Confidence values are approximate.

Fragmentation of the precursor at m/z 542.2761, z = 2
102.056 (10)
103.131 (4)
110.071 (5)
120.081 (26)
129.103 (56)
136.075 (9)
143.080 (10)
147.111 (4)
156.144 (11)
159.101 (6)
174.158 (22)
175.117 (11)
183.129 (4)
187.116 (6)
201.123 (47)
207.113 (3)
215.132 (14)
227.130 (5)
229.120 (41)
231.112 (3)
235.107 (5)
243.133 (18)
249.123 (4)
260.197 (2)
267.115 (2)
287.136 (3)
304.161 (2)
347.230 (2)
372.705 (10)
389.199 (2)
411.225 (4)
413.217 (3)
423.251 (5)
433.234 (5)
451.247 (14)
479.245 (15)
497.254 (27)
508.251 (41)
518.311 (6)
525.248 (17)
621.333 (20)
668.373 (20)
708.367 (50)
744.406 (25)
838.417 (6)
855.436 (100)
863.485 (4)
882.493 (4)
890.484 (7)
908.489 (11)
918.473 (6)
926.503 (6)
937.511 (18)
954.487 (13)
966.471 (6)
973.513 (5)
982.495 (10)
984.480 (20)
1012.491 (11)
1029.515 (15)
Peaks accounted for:
  175.117 y1
  304.161 y2
  508.251 y4
  621.333 y5
  708.367 y6
  855.436 y7
  984.480 y8
  229.120 b2
  287.136 y2-17
  838.417 y7-17
  966.471 y8-18
  201.123 a2
  207.113 int FS-28
  235.107 int FS
  102.056 imm(E)
  120.081 imm(F)
Putative peptide: VEFSIGFER
Confidence in the match: 0.99
Chemical formula: C50H74N12O15; Mass error: -1.9 ppm; Bonds covered: 7 of 8; Neutral mass: 1082.538 Da; Order not fixed by the main ion series: G6-F7

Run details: enzyme=trypsin.